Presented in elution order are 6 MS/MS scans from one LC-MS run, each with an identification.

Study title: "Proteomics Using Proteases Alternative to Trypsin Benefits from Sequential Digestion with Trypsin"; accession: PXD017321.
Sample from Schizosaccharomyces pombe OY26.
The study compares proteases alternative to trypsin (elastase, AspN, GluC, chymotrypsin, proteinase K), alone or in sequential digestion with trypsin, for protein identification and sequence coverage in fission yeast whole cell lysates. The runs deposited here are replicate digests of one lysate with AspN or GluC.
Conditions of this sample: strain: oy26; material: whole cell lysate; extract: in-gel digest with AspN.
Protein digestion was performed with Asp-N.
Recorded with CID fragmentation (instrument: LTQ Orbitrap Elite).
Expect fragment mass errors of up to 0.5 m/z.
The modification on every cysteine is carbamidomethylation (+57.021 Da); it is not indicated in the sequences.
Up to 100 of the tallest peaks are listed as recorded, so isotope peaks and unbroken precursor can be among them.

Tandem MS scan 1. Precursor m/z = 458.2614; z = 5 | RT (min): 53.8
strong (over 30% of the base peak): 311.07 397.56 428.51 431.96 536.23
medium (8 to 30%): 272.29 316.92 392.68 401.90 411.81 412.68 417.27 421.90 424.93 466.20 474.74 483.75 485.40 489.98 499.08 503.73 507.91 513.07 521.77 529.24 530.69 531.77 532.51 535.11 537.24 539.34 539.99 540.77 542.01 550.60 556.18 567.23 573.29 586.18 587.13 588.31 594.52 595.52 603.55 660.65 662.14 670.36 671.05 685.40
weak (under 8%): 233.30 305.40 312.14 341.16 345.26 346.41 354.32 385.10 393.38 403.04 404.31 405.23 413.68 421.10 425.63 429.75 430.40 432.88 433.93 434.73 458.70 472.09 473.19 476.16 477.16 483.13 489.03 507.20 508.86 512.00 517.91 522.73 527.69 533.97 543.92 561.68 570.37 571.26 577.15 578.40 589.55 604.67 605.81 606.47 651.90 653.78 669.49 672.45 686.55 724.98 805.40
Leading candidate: DSRLVNHFIQEFKRKNKK
Chance of being right: 99%
Other possibilities: nothing close
Elemental formula: C102H167N33O27
Calculated monoisotopic mass: 2286.2709 Da
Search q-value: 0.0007
Peak labels: 603.55 -> y9²⁺, 571.26 -> b5, 685.40 -> b6, 411.81 -> b7²⁺, 485.40 -> b8²⁺, 670.36 -> b11²⁺, 686.55 -> b6 13C

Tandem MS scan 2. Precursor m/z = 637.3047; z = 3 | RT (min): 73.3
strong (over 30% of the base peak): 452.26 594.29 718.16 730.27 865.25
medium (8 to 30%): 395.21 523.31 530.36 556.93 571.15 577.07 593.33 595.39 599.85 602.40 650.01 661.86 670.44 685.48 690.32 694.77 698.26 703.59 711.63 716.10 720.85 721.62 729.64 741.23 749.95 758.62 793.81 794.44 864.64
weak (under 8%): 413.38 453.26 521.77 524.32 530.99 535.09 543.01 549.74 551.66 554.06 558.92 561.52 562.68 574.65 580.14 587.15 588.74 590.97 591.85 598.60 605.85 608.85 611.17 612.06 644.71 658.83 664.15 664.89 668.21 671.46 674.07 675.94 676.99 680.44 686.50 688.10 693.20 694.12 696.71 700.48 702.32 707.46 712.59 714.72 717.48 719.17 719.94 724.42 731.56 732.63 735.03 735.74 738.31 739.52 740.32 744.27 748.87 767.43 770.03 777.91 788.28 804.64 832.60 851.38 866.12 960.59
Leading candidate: DRSNDDSIGVGSIAAGGRY
Chance of being right: 99%
Other possibilities: nothing close
Elemental formula: C77H124N26O31
Calculated monoisotopic mass: 1908.8926 Da
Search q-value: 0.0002
Peak labels: 395.21 -> y3, 452.26 -> y4, 523.31 -> y5, 594.29 -> y6, 707.46 -> y7, 794.44 -> y8, 851.38 -> y9, 661.86 -> y14²⁺, 530.36 -> b10²⁺, 602.40 -> b12²⁺, 730.27 -> b15²⁺, 758.62 -> b16²⁺, 865.25 -> b18²⁺, 650.01 -> b13-H2O²⁺, 685.48 -> b14-H2O²⁺, 720.85 -> b15-H2O²⁺, 453.26 -> y4 13C, 524.32 -> y5 13C, 595.39 -> y6 13C

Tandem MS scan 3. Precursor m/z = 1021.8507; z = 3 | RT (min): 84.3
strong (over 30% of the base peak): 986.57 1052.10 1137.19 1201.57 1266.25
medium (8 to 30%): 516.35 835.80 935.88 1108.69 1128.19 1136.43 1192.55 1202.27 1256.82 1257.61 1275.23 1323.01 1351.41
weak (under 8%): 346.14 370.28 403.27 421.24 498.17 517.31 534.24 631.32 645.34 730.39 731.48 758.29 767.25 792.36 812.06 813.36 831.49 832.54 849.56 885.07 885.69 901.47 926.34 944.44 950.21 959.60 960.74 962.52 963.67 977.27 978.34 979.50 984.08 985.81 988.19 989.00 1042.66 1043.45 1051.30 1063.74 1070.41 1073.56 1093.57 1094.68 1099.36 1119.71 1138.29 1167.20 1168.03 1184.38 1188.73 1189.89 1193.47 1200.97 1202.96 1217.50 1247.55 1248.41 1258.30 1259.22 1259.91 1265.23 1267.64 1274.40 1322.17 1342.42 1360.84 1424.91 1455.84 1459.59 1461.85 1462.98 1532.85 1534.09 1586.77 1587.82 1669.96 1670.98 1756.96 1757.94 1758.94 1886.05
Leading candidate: DTFGIEEGLMTTVHATTATQKTVDGPSKK
Chance of being right: 99%
Other possibilities: nothing close
Elemental formula: C131H215N35O47S
Calculated monoisotopic mass: 3062.5230 Da
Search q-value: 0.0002
Peak labels: 516.35 -> y5, 631.32 -> y6, 831.49 -> y8, 959.60 -> y9, 1188.73 -> y11, 1259.91 -> y12, 1360.84 -> y13, 1461.85 -> y14, 731.48 -> y14²⁺, 1532.85 -> y15, 1669.96 -> y16, 835.80 -> y16²⁺, 885.07 -> y17²⁺, 935.88 -> y18²⁺, 1136.43 -> y22²⁺, 1201.57 -> y23²⁺, 1322.17 -> y25²⁺, 421.24 -> b4, 534.24 -> b5, 792.36 -> b7, 849.56 -> b8, 962.52 -> b9, 989.00 -> b19²⁺, 1256.82 -> y24-H2O²⁺, 346.14 -> b3-H2O, 403.27 -> b4-H2O, 645.34 -> b6-H2O, 1192.55 -> y23-H2O²⁺ or y23-NH3²⁺, 517.31 -> y5 13C, 832.54 -> y8 13C, 963.67 -> b9 13C, 1189.89 -> y11 13C, 1462.98 -> y14 13C, 1670.98 -> y16 13C

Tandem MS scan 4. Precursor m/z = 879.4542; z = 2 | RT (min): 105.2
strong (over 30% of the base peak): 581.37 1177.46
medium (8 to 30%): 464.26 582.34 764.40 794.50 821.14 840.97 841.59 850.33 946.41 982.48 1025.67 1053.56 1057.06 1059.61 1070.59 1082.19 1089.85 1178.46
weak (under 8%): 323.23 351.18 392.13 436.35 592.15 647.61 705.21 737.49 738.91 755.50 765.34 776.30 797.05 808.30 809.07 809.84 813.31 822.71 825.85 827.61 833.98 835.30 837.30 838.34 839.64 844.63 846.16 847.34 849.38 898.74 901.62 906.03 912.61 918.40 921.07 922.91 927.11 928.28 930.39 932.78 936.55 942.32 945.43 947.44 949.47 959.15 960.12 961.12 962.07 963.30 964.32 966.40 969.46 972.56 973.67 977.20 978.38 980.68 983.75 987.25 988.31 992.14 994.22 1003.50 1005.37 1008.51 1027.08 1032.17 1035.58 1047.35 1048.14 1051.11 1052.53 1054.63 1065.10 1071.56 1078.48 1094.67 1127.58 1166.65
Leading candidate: DEAFEIATSGRPGPVLV
Chance of being right: 99%
Other possibilities: nothing close
Elemental formula: C78H124N20O26
Calculated monoisotopic mass: 1756.8996 Da
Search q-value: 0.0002
Peak labels: 581.37 -> y6, 737.49 -> y7, 794.50 -> y8, 982.48 -> y10, 1053.56 -> y11, 1166.65 -> y12, 592.15 -> b5, 705.21 -> b6, 776.30 -> b7, 964.32 -> b9, 1177.46 -> b11, 764.40 -> b15²⁺, 821.14 -> b16²⁺, 1035.58 -> y11-H2O, 946.41 -> b9-H2O, 1003.50 -> b10-H2O, 582.34 -> y6 13C, 947.44 -> b9-H2O 13C, 1054.63 -> y11 13C, 1178.46 -> b11 13C

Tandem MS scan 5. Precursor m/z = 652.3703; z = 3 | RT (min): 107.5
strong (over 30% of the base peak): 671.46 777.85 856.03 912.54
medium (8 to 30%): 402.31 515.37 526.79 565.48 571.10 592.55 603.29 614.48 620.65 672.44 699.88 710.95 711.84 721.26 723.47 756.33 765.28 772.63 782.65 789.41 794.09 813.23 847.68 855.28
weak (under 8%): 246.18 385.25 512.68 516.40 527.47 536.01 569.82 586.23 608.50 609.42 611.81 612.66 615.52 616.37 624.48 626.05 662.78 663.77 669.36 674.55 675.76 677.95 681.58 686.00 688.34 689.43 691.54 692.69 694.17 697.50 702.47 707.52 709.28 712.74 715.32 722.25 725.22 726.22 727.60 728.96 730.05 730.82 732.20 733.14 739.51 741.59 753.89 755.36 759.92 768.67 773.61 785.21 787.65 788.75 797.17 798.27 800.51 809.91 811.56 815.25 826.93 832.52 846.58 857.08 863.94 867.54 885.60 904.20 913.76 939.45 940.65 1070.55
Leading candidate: DDLKGGVAGGSILTGVLRLN
Chance of being right: 99%
Other possibilities: nothing close
Elemental formula: C84H147N25O28
Calculated monoisotopic mass: 1954.0847 Da
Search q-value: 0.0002
Peak labels: 246.18 -> y2, 402.31 -> y3, 515.37 -> y4, 614.48 -> y5, 671.46 -> y6, 772.63 -> y7, 885.60 -> y8, 756.33 -> b8, 1070.55 -> b12, 592.55 -> b13²⁺, 721.26 -> b16²⁺, 777.85 -> b17²⁺, 571.10 -> b18³⁺, 526.79 -> b12-H2O²⁺, 516.40 -> y4 13C, 615.52 -> y5 13C, 672.44 -> y6 13C, 773.61 -> y7 13C

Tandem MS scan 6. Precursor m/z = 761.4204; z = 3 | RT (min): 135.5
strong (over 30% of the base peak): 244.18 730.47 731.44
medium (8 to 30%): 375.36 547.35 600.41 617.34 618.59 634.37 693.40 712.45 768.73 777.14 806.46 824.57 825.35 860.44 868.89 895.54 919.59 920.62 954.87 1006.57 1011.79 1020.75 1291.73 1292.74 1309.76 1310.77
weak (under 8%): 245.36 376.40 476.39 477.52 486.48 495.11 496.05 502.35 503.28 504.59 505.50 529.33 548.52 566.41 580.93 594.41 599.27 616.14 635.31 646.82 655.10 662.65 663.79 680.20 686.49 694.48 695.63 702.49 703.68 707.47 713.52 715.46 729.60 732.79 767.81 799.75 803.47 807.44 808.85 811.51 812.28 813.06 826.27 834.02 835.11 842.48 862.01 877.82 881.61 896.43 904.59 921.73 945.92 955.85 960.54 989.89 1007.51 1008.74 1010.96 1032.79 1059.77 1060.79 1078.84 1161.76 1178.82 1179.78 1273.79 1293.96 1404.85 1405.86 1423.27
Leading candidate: DIFQLLPPTAQVVLLSATMPQ
Chance of being right: 99%
Other possibilities: nothing close
Elemental formula: C105H172N24O30S
Calculated monoisotopic mass: 2281.2392 Da
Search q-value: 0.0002
Peak labels: 244.18 -> y2, 375.36 -> y3, 547.35 -> y5, 634.37 -> y6, 860.44 -> y8, 617.34 -> b5, 730.47 -> b6, 768.73 -> b14²⁺, 825.35 -> b15²⁺, 868.89 -> b16²⁺, 954.87 -> b18²⁺, 529.33 -> y5-H2O, 842.48 -> y8-H2O, 600.41 -> b5-NH3, 1404.85 -> b13-H2O, 1405.86 -> b13-NH3, 376.40 -> y3 13C, 548.52 -> y5 13C, 635.31 -> y6 13C, 731.44 -> b6 13C